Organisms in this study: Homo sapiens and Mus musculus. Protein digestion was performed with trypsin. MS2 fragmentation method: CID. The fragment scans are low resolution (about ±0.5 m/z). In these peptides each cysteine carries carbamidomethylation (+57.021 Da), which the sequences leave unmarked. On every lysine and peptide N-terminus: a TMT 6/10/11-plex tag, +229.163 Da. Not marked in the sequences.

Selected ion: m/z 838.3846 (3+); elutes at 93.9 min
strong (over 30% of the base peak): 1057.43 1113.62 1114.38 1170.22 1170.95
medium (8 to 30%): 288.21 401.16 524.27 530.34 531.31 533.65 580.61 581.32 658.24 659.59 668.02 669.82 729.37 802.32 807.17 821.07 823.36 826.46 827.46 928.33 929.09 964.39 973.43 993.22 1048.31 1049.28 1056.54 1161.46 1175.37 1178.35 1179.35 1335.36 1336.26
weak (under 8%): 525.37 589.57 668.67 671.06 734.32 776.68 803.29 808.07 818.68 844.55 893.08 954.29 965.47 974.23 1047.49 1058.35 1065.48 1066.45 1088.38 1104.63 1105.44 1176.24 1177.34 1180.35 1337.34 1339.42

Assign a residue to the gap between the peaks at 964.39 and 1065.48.
Gap of 101.09 observed, consistent with residue mass 101.05 for threonine (T).

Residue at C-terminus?
Residue: arginine (R).

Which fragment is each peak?
1170.22 [b18(2+)], 1113.62 [b17(2+)], 1057.43 [b16(2+)], 1178.35 [b8], 964.39 [b6], 1179.35 [b8 iso1], 530.34 [y4], 826.46 [b12-H2O(2+) or y7-H2O], 288.21 [y2], 1175.37 [y10], 401.16 [y3], 668.02 [y11(2+)], 1335.36 [y11], 729.37 [y6], 928.33 [b14(2+)], 669.82 [b9(2+)], 1336.26 [y11 iso1], 973.43 [y8], 658.24 [y5], 1065.48 [b7], 734.32 [b4], 965.47 [b6 iso1], 1176.24 [y10 iso1], 893.08 [b13(2+)], 1088.38 [y9], 1047.49 [b7-H2O]

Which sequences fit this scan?
- NNM(+15.99)ETETLCSDEDAQELLR (99%)